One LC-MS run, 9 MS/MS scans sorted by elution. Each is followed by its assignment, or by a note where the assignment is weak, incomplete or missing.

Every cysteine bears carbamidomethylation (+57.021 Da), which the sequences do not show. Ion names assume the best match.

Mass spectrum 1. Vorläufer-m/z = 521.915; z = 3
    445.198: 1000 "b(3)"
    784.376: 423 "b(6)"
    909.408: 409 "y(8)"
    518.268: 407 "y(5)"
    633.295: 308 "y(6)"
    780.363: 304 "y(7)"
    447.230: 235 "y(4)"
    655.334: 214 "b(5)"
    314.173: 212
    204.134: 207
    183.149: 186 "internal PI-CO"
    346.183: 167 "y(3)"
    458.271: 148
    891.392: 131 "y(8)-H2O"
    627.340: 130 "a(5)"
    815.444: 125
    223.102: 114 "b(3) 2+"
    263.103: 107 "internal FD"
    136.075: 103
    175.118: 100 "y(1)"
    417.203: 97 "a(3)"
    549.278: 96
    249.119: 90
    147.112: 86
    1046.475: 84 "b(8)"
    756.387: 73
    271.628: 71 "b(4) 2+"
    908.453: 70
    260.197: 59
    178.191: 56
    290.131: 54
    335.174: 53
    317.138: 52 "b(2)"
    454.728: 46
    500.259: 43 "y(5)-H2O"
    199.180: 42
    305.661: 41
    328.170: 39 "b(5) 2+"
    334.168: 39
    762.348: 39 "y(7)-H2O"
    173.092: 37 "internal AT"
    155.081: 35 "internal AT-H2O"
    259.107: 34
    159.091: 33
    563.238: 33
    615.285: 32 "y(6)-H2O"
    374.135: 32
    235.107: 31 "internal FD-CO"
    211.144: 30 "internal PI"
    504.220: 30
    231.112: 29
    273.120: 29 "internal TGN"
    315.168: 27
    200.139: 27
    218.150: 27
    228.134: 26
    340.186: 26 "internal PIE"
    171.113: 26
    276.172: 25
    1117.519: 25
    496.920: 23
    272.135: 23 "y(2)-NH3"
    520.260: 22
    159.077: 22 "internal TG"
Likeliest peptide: RCQPIEFDATGNR (99%)
Chemical formula: C64H102N22O22S; Taxon: Homo sapiens; Precursor neutral mass: 1562.723 Da

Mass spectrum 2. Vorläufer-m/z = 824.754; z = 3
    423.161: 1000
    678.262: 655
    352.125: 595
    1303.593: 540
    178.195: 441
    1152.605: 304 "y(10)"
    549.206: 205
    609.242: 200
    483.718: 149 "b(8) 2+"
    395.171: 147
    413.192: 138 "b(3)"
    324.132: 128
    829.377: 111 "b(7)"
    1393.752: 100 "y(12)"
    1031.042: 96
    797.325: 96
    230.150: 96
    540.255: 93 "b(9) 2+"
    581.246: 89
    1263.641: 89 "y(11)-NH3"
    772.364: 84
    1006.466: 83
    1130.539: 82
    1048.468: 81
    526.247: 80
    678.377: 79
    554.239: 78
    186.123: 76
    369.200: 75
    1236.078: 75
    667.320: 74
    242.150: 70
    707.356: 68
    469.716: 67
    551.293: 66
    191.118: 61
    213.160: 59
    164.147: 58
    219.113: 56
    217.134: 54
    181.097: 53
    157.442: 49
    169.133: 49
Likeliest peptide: FQHPSTMHILQPMDIHVELAK (90%)
Chemical formula: C111H174N30O30S2; Taxon: Homo sapiens; Precursor neutral mass: 2471.240 Da

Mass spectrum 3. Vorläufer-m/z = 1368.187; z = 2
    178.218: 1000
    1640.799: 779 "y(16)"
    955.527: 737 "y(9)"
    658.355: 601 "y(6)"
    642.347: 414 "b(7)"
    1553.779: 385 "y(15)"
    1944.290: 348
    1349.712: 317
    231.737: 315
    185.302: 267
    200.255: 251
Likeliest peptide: LPSSSGLPAADVSPATAEEPLSPSTPTR (60%)
Precursor neutral mass: 2734.359 Da

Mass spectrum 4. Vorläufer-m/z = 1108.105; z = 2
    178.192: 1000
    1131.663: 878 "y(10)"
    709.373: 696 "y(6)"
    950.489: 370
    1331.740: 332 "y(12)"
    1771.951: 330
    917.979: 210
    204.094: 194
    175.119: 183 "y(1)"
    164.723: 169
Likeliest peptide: GSVISPTELEAPILVPHTAQR (90%)
Chemical formula: C98H163N27O31; Taxon: Homo sapiens; Precursor neutral mass: 2214.195 Da

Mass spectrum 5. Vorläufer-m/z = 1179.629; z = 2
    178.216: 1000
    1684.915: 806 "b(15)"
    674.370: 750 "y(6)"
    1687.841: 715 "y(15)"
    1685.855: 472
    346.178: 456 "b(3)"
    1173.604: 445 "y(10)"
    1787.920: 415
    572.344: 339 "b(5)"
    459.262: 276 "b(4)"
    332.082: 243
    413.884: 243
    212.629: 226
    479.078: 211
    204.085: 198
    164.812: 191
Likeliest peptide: TPFLLVGTQIDLRDDPSTIEK (90%)
Chemical formula: C105H172N26O35; Taxon: Homo sapiens; Precursor neutral mass: 2357.243 Da

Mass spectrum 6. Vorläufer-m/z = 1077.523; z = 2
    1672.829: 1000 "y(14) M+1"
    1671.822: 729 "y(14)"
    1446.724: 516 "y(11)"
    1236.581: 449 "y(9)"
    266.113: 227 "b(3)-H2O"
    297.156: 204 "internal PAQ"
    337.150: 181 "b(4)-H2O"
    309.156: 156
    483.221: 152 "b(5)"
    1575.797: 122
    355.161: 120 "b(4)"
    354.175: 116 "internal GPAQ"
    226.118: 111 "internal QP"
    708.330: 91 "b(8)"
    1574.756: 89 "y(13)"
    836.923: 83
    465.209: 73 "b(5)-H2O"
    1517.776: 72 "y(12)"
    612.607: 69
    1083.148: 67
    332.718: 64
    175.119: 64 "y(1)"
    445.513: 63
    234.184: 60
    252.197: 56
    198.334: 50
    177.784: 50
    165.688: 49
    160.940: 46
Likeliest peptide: EGPAQPGAPLPTFCWEQIR (90%)
Chemical formula: C97H144N26O28S; Taxon: Homo sapiens; Precursor neutral mass: 2153.031 Da

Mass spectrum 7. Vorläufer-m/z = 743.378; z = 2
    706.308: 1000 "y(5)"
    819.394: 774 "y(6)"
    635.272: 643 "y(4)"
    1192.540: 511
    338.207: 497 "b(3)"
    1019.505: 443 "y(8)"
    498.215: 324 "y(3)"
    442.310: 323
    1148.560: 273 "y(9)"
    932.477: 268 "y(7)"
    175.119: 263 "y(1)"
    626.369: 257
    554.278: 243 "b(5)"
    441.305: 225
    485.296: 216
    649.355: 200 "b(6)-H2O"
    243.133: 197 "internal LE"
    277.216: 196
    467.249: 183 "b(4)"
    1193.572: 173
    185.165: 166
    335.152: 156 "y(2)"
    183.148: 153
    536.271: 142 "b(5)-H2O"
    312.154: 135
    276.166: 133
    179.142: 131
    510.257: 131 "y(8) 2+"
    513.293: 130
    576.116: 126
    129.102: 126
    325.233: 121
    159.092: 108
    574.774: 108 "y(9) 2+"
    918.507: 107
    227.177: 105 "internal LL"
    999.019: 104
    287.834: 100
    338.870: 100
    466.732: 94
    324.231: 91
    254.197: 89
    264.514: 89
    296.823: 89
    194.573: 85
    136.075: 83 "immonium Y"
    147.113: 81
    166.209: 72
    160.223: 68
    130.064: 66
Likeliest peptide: [-17.0265]-QLLESLLAHYCR (99%)
Chemical formula: C66H104N18O19S; Taxon: Homo sapiens; Precursor neutral mass: 1484.741 Da

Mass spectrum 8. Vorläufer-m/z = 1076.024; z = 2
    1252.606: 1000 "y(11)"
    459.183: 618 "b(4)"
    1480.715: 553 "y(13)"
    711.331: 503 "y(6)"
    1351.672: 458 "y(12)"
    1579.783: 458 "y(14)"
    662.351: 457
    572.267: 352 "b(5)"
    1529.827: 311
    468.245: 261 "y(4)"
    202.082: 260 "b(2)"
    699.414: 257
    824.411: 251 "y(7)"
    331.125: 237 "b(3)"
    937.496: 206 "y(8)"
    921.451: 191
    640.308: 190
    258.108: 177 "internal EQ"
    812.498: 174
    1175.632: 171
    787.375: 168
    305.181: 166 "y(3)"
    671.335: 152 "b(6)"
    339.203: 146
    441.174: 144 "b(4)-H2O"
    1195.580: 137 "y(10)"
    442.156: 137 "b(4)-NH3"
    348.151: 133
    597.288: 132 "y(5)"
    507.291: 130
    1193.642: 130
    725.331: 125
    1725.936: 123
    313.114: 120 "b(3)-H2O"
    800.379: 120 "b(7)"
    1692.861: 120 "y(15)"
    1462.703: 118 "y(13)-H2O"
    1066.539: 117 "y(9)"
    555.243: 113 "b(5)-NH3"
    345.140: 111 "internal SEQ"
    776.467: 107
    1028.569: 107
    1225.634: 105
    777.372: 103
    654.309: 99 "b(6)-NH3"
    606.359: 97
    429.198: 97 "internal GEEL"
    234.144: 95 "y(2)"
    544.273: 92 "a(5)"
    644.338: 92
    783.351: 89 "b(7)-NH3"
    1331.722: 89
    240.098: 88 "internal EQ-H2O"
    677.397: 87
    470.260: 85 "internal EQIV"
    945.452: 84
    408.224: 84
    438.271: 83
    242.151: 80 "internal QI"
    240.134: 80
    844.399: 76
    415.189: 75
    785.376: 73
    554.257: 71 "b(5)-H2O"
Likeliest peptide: NSEQIVEVGEELINEYASK (99%)
Chemical formula: C92H147N23O36; Taxon: Homo sapiens; Precursor neutral mass: 2150.033 Da

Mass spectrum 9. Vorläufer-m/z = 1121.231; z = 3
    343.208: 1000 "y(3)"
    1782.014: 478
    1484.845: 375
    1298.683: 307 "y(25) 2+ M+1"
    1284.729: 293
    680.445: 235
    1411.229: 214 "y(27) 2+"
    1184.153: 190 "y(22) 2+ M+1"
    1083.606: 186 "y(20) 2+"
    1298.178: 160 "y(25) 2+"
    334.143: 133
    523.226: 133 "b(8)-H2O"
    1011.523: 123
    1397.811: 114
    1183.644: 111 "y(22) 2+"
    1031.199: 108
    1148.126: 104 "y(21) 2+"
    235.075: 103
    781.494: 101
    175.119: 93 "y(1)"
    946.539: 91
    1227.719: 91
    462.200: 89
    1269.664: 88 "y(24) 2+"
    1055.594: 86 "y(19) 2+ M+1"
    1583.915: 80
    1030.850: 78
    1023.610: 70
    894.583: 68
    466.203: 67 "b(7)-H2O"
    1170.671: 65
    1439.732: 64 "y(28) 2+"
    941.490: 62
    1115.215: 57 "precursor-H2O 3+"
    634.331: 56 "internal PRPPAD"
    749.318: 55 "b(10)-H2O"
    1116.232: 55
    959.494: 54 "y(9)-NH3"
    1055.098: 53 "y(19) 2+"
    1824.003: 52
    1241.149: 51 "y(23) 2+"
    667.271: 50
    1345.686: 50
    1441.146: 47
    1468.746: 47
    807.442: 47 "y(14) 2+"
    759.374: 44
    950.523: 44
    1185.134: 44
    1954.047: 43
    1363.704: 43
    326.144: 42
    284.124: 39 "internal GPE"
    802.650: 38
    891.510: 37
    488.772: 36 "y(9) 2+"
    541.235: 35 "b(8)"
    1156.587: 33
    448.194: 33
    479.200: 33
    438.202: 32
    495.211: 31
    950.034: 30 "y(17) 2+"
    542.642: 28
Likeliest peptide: GTGGGPGGPEGGDAEGPITALTFLYLPRPPADPAR (90%)
Chemical formula: C149H229N41O48; Taxon: Homo sapiens; Precursor neutral mass: 3360.671 Da
Further peaks fit a co-eluting peptide: M[+15.9949]SVQPTVSLGGFEITPPVVLR (2+), giving b(2) at 235.075 | b(3) at 334.143 | b(4) at 462.200 | y(6) at 680.445 | y(7) at 781.494 | y(12) at 1284.729 | y(13) at 1397.811 | y(14) at 1484.845 | y(15) at 1583.915 | y(17) at 1782.014

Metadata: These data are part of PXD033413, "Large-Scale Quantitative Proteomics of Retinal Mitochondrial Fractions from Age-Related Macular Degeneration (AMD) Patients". In terms of species, the sample is from Homo sapiens. Sample details: material: retinal pigment epithelium, organelle-enriched fraction; clinical group: no AMD (Minnesota Grading System stage 1). Proteolysis: trypsin. Data acquired on Orbitrap Fusion Lumos.